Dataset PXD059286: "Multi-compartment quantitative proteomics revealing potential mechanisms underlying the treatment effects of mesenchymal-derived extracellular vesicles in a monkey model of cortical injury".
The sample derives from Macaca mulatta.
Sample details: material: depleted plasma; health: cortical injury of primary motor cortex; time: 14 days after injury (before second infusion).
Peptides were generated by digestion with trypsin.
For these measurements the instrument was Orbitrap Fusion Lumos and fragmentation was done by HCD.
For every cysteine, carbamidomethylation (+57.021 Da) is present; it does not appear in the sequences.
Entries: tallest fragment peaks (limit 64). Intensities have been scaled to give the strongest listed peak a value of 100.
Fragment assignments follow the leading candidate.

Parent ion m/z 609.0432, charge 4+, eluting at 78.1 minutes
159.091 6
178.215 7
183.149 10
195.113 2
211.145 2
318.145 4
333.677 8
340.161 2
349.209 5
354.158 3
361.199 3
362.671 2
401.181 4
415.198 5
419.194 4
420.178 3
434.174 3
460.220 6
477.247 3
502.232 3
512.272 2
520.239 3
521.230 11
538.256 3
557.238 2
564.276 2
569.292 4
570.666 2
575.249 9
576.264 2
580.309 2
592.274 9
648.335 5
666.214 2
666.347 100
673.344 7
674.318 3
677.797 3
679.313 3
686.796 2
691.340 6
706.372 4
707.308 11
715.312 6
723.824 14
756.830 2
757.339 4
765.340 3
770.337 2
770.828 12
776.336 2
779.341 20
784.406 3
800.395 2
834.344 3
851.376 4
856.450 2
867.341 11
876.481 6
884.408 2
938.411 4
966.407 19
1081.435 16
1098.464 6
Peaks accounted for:
349.209	y3
512.272	y4
569.292	y5
666.347	y6
333.677	y6++
876.481	y8
361.199	b3
521.230	b4
707.308	b5
354.158	b5++
867.341	b6
434.174	b6++
966.407	b7
1081.435	b8
686.796	b10++
715.312	b11++
779.341	b12++
884.408	b14++
648.335	y6-H2O
677.797	b10-H2O++
770.337	b12-H2O++
770.828	b12-NH3++
679.313	a5
938.411	a7
183.149	internal PL-CO
211.145	internal PL
318.145	internal PGY
419.194	internal PGYT
477.247	internal KYGQ
520.239	internal PGYTT
159.091	W immonium
Shortlist:
#1 RGFCWCVDKYGQPLPGYTTK (confident)
Modified residues: only the fixed ones
Molecular formula: C110H161N29O30S2
Monoisotopic mass: 2432.1406 Da
Precursor mass error: +1.3 ppm
Intensity explained: 69%
Cleavages seen: 13 of 19
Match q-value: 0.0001
Observed mass: 2432.144 Da
Residues whose order the peaks leave open: R1-F3, K9-Y10, P13-L14, T18-K20